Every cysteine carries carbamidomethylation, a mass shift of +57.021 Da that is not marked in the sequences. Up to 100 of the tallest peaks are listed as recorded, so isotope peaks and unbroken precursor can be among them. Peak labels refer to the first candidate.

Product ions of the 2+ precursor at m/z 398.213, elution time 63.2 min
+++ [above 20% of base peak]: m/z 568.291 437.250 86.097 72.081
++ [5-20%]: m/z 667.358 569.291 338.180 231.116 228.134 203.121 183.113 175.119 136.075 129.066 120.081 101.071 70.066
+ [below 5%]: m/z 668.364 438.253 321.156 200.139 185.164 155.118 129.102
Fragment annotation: y1 +R at 175.119, y2 +Y at 338.180, y3 +V at 437.250, y4 +M at 568.291, y5 +V at 667.358, b2 +GA at 129.066, b3 +V at 228.134, y2-NH3 at 321.156, a2 at 101.071, a3 at 200.139, int VM-CO at 203.121, int VM at 231.116, imm(V) at 72.081, imm(Y) at 136.075, y3 13C at 438.253, y4 13C at 569.291, y5 13C at 668.364
Possible peptides:
#1 GAVMVYR, 0.99
Modifications: none; Formula: C35H58N10O9S; Backbone bonds with an ion: 5 of 6; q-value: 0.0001; Protein match: Quorum-sensing-regulated virulence factor (PP_1633, Q88ME0); Observed mass: 794.411 Da

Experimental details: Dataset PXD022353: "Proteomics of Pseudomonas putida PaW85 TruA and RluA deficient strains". The sample was sourced from Pseudomonas putida KT2440. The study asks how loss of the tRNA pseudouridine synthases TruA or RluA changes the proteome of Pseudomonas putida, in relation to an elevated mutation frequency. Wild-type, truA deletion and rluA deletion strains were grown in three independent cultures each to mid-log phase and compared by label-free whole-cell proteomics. Conditions of this sample: strain: PaW85 (KT2440 isogenic); material: whole cells; genotype: wild type; medium: M9 glucose + casamino acids; time: mid-log phase. Protease for the digest: trypsin. Instrument = LTQ Orbitrap XL.